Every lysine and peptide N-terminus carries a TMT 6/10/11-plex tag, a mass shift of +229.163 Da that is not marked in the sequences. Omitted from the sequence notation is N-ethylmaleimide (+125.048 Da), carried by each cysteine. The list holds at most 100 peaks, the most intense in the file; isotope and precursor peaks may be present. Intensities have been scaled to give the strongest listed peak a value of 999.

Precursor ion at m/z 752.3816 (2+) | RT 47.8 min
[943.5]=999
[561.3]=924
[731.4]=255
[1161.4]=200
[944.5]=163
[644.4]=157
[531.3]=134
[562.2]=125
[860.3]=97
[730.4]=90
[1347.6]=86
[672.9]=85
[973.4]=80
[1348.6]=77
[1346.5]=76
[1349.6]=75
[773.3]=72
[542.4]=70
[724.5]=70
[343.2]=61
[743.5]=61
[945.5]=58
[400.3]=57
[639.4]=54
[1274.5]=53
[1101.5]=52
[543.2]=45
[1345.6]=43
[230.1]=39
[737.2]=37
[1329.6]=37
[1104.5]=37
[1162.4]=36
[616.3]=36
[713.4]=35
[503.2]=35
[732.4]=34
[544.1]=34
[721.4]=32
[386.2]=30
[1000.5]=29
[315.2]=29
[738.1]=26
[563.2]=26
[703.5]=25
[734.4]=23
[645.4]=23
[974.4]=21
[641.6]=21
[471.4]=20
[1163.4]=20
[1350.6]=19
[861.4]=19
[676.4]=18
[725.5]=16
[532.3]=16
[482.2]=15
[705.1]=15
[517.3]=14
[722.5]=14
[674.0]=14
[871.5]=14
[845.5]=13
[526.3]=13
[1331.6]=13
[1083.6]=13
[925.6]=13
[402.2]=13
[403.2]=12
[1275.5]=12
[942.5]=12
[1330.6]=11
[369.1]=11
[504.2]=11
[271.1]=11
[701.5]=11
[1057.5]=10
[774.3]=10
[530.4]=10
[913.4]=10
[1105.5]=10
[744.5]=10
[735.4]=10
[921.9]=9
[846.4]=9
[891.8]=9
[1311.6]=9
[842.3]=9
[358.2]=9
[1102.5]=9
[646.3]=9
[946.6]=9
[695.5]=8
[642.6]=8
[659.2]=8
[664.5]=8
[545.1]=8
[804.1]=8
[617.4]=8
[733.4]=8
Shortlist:
* LGMLSPDGTCR | 99%
PTMs: only the fixed ones; Theoretical neutral mass: 1502.7424 Da; Mass error: +4.1 ppm; Share of listed intensity explained: 70%; Backbone bonds with an ion: 9 of 10; Protein's organism: Mus musculus
Fragment annotation: y4 = 561.3; y6 = 773.3; y7 = 860.3; y8 = 973.4; y9 = 1104.5; y10 = 1161.4; b1 = 343.2; b2 = 400.3; b3 = 531.3; b4 = 644.4; b5 = 731.4; b7 = 943.5; b8 = 1000.5; b9 = 1101.5; b10 = 1329.6; y2-17 = 386.2; b5-18 = 713.4; a1 = 315.2; a4 = 616.3; a5 = 703.5; precursor-18^2 = 743.5; b3 13C = 532.3; y4 13C = 562.2; b4 13C = 645.4; b5 13C = 732.4; y6 13C = 774.3; y7 13C = 861.4; b7 13C = 944.5; y8 13C = 974.4; b9 13C = 1102.5; y9 13C = 1105.5; y10 13C = 1162.4; b10 13C = 1330.6

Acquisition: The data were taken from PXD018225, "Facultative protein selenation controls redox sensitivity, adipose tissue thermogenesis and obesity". The biological source of the sample is Mus musculus. Digestion of the proteins employed trypsin. Note that the data were acquired on LTQ Orbitrap Velos with CID fragmentation. Fragment tolerance: 0.5 m/z.